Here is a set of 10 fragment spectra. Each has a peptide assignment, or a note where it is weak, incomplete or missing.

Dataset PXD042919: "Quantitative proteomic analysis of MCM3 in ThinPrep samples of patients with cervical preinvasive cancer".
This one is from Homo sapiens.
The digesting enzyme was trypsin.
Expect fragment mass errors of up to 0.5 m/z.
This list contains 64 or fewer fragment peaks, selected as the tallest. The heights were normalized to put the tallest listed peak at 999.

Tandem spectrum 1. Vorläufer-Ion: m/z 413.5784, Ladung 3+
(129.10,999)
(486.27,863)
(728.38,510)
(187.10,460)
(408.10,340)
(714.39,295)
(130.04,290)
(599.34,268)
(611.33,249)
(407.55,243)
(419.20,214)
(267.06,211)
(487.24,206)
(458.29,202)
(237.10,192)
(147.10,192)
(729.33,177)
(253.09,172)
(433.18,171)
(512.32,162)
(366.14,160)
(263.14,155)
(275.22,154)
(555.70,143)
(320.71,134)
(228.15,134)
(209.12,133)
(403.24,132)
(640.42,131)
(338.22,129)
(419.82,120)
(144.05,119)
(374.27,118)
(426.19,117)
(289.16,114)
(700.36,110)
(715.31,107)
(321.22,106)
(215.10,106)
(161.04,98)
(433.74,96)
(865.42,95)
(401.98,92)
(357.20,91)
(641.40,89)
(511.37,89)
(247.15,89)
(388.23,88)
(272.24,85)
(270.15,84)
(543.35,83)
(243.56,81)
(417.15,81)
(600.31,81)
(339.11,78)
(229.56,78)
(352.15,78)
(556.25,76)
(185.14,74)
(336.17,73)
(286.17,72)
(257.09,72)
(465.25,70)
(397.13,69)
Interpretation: no reliable match
Precursor neutral mass: 1237.713 Da

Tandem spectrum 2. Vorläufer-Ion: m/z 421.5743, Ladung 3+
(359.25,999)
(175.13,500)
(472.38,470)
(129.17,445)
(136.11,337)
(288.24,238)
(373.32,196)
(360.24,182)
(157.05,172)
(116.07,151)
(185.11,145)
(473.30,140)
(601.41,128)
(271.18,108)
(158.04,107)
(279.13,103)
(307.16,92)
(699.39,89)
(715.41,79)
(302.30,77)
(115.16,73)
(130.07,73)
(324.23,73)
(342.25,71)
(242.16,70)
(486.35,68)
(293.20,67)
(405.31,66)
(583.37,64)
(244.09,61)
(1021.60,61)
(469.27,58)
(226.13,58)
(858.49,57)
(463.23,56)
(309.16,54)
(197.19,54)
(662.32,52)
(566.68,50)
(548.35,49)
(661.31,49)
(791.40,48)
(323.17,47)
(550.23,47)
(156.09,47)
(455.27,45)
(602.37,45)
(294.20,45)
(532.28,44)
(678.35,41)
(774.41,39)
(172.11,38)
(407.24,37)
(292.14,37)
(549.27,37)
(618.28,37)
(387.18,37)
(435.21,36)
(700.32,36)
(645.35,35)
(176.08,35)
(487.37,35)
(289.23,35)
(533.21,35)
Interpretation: LKYE(me)NELALR
Assignment confidence: 90%
Molecular formula: C57H95N15O17
Precursor error: -1.6 ppm
Explained intensity: 58%
Bond coverage: 8 of 9
Precursor neutral mass: 1261.701 Da
Stretches of unproven order: L1-K2
Peak labels:
136.11: Y immonium
157.05: y1-H2O+
175.13: y1+
242.16: b2+
271.18: y2-NH3+
288.24: y2+
342.25: y3-NH3+
359.25: y3+
360.24: y3+ 13C
405.31: b3+
455.27: y4-NH3+
472.38: y4+
473.30: y4+ 13C
548.35: b4+
583.37: y5-H2O+
601.41: y5+
602.37: y5+ 13C
645.35: b5-NH3+
662.32: b5+
715.41: y6+
774.41: b6-NH3+
791.40: b6+
858.49: y7+
1021.60: y8+

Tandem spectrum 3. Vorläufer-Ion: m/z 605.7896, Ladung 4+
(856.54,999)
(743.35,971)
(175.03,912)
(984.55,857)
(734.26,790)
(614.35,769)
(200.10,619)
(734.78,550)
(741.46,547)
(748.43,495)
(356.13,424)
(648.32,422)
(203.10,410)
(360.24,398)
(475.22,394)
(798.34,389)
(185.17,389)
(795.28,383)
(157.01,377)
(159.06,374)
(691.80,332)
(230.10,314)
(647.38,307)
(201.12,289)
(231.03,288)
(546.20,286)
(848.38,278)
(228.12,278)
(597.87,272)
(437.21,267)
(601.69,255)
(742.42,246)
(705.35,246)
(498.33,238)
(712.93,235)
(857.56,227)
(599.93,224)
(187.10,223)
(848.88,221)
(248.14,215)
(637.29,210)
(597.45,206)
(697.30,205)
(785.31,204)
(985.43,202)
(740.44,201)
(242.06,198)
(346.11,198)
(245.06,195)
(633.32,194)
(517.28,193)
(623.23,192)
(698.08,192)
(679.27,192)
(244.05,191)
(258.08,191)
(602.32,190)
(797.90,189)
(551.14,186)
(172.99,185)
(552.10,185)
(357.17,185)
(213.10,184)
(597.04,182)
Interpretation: TTQFSC(cam)TLGEKFE(me)ETTADGRK
Assignment confidence: 40%
Competing matches: TTQFSC(cam)TLGEKFEE(me)TTADGRK (prob. 40%); TTQFSC(cam)TLGEK(me)FEETTADGRK (prob. 5%); TTQFSC(cam)TLGE(me)KFEETTADGRK (prob. 5%)
Same sequence; the site is what is uncertain.
Precursor neutral mass: 2419.129 Da
Peak labels (best match):
175.03: a2+
203.10: b2+
360.24: y3+
475.22: y4+
546.20: y5+
647.38: y6+
648.32: y11++
697.30: a6+ or y18+++
712.93: y12++
741.46: y13++
748.43: y7+
797.90: y14++
848.38: y15++

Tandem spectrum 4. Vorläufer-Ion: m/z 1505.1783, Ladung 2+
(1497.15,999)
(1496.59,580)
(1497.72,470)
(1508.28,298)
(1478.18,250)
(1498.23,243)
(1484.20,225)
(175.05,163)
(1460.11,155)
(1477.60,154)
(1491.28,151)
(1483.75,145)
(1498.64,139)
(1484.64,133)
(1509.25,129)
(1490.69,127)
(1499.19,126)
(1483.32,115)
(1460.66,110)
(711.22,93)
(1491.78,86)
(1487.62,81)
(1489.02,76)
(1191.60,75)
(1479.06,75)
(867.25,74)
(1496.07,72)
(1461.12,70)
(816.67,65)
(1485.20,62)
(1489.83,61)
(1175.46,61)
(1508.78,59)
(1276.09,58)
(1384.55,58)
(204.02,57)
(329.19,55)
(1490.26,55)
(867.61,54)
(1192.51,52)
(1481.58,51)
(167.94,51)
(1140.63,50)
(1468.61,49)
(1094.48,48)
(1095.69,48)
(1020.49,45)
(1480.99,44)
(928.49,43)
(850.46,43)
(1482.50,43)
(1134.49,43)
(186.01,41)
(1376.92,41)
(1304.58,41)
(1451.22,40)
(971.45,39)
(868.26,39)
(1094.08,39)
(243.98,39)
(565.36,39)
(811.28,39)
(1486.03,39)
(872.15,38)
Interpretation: LQSSSASYGGGFGGGSC(cam)QLGGGR(me)GVSTC(cam)STR
Assignment confidence: 40%
Precursor neutral mass: 3008.342 Da
Peak labels:
175.05: y1+
329.19: b3+
711.22: y6+
850.46: y8-NH3+
867.25: y8+
1020.49: y9-NH3+
1094.48: y10+
1134.49: y11-NH3+
1191.60: y12-NH3+
1192.51: y12-NH3+ 13C
1304.58: y13-NH3+
1384.55: y29++
1496.59: parent-H2O++
1497.15: parent-NH3++

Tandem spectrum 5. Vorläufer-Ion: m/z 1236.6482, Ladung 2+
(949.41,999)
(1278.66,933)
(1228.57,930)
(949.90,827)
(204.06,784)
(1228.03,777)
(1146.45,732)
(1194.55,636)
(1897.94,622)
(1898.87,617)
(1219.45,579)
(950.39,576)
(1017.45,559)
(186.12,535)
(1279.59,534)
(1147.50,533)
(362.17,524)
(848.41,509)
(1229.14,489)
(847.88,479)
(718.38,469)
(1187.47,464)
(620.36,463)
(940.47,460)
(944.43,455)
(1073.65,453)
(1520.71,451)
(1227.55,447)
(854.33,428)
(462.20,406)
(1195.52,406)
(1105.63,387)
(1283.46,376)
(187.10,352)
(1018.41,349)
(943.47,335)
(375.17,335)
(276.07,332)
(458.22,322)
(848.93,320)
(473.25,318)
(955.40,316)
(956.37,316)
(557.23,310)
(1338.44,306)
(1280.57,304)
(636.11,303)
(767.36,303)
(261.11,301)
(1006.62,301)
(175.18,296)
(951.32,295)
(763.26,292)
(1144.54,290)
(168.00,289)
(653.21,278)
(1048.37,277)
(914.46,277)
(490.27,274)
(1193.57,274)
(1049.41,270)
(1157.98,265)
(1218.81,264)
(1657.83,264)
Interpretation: VFQSLPHE(me)NKPLTLSNYQTNK
Assignment confidence: 85%
Molecular formula: C111H174N30O34
Precursor error: +0.4 ppm
Explained intensity: 35%
Bond coverage: 12 of 20
Precursor neutral mass: 2471.282 Da
Stretches of unproven order: F2-Q3, P6-E8, N9-K10, P11-L14, N20-K21
Peak labels:
261.11: y2+
362.17: y3+
375.17: b3+
462.20: b4+
490.27: y4+
557.23: b5-H2O+
653.21: y5+
767.36: y6+
854.33: y7+
949.41: y16++ or y8-H2O+
1048.37: b9-H2O+
1187.47: y20++
1194.55: b10+
1195.52: b10+ 13C
1228.03: parent-H2O++
1278.66: y11+
1279.59: y11+ 13C
1520.71: y13+
1897.94: y16+
1898.87: y16+ 13C

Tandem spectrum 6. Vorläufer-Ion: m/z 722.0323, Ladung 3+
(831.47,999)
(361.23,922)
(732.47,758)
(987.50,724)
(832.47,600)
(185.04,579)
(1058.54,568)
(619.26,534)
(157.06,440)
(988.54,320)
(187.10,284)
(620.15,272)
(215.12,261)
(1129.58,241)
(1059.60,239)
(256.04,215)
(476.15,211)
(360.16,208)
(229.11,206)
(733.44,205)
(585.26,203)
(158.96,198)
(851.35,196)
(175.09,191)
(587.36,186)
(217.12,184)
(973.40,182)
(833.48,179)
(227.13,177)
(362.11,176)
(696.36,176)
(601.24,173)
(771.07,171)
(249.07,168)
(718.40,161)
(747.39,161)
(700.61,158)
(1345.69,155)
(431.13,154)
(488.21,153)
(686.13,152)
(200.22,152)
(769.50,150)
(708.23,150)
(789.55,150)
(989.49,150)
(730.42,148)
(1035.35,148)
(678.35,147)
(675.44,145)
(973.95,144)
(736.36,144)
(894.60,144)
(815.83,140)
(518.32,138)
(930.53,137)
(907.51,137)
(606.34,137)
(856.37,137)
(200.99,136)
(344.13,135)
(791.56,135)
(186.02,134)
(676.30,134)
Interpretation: ALASYVAAC(cam)QAAGVVIE(me)DWR
Assignment confidence: 85%
Molecular formula: C96H150N26O29S
Precursor error: -1.5 ppm
Explained intensity: 62%
Bond coverage: 14 of 19
Precursor neutral mass: 2163.075 Da
Stretches of unproven order: A1-L2, S4-A8
Peak labels:
157.06: a2+ or y1-H2O+
158.96: W immonium
175.09: y1+
185.04: b2+
256.04: b3+
344.13: y2-NH3+
361.23: y2+
362.11: y2+ 13C
476.15: y3+
488.21: b5-H2O+
518.32: b10++
587.36: b6-H2O+
601.24: y4-H2O+
619.26: y4+
620.15: y4+ 13C
732.47: y5+
733.44: y5+ 13C
747.39: b8+
831.47: y6+
832.47: y6+ 13C
907.51: b9+
930.53: y7+
987.50: y8+
988.54: y8+ 13C
1035.35: b10+
1058.54: y9+
1059.60: y9+ 13C
1129.58: y10+

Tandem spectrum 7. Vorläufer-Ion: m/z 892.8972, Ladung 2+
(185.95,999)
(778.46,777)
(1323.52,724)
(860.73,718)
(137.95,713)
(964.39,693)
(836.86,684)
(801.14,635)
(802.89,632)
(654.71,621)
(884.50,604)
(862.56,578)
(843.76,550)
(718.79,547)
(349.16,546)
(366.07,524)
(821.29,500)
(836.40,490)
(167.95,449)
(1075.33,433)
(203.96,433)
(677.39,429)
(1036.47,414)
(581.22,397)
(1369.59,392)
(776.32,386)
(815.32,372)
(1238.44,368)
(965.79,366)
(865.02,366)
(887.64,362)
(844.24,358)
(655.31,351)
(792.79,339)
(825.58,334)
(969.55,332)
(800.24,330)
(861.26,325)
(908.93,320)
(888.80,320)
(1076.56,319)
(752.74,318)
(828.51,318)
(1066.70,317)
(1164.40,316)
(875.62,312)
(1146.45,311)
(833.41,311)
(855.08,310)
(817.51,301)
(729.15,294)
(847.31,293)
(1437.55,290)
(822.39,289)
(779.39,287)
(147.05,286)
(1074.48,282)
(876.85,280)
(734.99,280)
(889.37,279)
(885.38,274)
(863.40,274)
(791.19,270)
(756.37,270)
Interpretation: GQYLC(cam)QAGDDSNSNKK
Assignment confidence: 90%
Molecular formula: C71H113N23O29S
Precursor error: +0.2 ppm
Explained intensity: 21%
Bond coverage: 6 of 15
Precursor neutral mass: 1783.780 Da
Stretches of unproven order: G1-Q2, C5-A7, G8-D10, S11-K15
Peak labels:
147.05: y1+
185.95: b2+
349.16: b3+
677.39: y6+
718.79: y13++
800.24: y14++
821.29: b7+
822.39: b7+ 13C
889.37: y8-H2O+
964.39: y9+
1323.52: y12+

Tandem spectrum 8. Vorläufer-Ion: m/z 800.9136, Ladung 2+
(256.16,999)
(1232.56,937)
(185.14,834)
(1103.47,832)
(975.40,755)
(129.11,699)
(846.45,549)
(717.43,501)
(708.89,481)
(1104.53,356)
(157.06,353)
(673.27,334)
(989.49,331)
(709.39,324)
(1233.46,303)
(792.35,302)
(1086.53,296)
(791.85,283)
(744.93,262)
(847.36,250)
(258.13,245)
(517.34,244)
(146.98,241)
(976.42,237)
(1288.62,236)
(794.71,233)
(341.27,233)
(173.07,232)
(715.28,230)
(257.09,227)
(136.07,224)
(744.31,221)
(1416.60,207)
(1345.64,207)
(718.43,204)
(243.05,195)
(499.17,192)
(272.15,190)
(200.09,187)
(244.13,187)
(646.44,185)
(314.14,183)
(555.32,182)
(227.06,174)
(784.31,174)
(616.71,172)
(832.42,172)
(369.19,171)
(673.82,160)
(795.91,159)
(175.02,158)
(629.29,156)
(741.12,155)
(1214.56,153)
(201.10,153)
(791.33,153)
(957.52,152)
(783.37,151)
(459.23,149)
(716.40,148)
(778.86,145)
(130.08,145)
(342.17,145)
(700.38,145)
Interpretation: LAALEQEEAEARE(me)K
Assignment confidence: 50%
Competing matches: LAALEQEEAEAR(me)EK (prob. 35%)
Same sequence; the site is what is uncertain.
Precursor neutral mass: 1599.813 Da
Peak labels (best match):
129.11: y1-H2O+
146.98: y1+
157.06: a2+
185.14: b2+
256.16: b3+
272.15: y2-H2O+
341.27: a4+
369.19: b4+
517.34: y4+
616.71: y10++
629.29: y5-NH3+
646.44: y5+
673.27: y11++
700.38: y6-NH3+
708.89: y12++
717.43: y6+
718.43: y6+ 13C
744.31: y13++
791.85: parent-H2O++
846.45: y7+
847.36: y7+ 13C
975.40: y8+
976.42: y8+ 13C
1086.53: y9-NH3+
1103.47: y9+
1104.53: y9+ 13C
1214.56: y10-H2O+
1232.56: y10+
1233.46: y10+ 13C
1345.64: y11+
1416.60: y12+

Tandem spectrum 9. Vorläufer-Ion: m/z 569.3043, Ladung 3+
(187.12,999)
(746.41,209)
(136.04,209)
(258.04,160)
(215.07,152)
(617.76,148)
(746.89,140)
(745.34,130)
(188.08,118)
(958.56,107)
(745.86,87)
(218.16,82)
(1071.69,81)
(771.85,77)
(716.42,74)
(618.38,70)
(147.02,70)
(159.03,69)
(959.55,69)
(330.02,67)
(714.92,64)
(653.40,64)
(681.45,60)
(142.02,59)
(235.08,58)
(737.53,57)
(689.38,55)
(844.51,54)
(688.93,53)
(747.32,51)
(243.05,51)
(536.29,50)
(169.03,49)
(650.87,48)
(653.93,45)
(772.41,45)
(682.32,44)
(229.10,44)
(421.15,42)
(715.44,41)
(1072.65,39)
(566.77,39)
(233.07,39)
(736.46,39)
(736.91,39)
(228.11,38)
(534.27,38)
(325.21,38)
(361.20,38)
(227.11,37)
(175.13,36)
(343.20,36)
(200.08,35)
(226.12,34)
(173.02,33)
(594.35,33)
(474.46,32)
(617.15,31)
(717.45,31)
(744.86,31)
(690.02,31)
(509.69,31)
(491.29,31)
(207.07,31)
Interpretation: DVDAAYLNKVE(me)LE(me)AK
Assignment confidence: 90%
Molecular formula: C76H124N18O26
Precursor error: -1.4 ppm
Explained intensity: 53%
Bond coverage: 11 of 14
Precursor neutral mass: 1704.891 Da
Stretches of unproven order: D1-V2, V10-L12
Peak labels:
136.04: Y immonium
147.02: y1+
187.12: a2+
215.07: b2+
218.16: y2+
343.20: y3-H2O+
361.20: y3+
617.76: y10++
653.40: y11++
688.93: y12++
716.42: y6+
717.45: y6+ 13C
745.34: b13++
746.41: y13++
844.51: y7+
958.56: y8+
959.55: y8+ 13C
1071.69: y9+
1072.65: y9+ 13C

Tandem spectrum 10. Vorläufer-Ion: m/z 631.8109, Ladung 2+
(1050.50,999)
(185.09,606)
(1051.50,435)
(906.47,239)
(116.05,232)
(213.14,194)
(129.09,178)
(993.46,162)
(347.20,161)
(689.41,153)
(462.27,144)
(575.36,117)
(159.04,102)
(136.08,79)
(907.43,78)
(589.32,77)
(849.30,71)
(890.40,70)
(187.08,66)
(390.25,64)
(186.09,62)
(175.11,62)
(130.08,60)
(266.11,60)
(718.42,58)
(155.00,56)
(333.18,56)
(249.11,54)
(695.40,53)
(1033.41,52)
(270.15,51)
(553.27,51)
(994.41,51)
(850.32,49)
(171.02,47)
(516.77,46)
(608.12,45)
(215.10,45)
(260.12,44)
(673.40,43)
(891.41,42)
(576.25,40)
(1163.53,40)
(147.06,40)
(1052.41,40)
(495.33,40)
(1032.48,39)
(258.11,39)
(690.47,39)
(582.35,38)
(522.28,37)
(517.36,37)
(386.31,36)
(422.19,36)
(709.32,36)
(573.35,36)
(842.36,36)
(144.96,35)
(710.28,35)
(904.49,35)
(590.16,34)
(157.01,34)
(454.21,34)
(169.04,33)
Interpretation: VIGSGC(cam)NLD(me)SAR
Assignment confidence: 75%
Competing matches: VIGSGC(cam)NLDSAR(me) (prob. 10%)
Same sequence; the site is what is uncertain.
Precursor neutral mass: 1261.607 Da
Peak labels (best match):
175.11: y1+
185.09: a2+
213.14: b2+
270.15: b3+
333.18: y3+
386.31: a5+
462.27: y4+
575.36: y5+
576.25: y5+ 13C
582.35: y11++
689.41: y6+
690.47: y6+ 13C
906.47: y8+
907.43: y8+ 13C
993.46: y9+
994.41: y9+ 13C
1032.48: y10-H2O+
1033.41: y10-NH3+
1050.50: y10+
1051.50: y10+ 13C
1163.53: y11+